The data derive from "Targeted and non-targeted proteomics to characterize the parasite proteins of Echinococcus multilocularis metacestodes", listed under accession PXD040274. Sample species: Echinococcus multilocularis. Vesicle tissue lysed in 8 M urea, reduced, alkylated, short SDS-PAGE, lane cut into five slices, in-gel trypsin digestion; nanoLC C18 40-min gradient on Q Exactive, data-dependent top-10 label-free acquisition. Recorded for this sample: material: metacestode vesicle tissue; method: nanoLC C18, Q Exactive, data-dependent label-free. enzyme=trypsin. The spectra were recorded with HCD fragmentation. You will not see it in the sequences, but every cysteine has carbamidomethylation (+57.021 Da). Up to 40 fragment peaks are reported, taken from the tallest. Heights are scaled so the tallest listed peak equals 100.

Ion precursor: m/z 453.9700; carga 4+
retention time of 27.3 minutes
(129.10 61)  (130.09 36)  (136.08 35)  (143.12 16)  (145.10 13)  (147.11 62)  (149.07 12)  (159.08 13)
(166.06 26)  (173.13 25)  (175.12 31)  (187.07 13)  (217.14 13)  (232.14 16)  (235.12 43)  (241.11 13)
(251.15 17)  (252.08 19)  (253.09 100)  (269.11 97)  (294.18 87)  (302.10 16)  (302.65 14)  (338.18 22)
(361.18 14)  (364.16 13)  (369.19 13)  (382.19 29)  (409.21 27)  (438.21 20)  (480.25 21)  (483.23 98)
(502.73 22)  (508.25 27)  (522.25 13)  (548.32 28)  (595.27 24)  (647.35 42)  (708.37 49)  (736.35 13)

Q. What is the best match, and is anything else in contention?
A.
* MHLGTTPHELTDADFK, probability 99%

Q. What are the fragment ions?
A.
- 269.11: b2
- 294.18: y2
- 147.11: y1
- 129.10: y1-H2O
- 130.09: y1-NH3
- 382.19: b3
- 409.21: y3
- 595.27: y5
- 502.73: b9++
- 480.25: y4
- 438.21: b8++
- 302.10: internal DAD
- 241.11: a2
- 522.25: b5-H2O
- 364.16: internal PHE
Likely interfering peptide: RPDNPASLFEGR/3 at m/z 453.56, with y1 175.12, y2 232.14, y3 361.18, b3 369.19, b4 483.23, y4 508.25, y6 708.37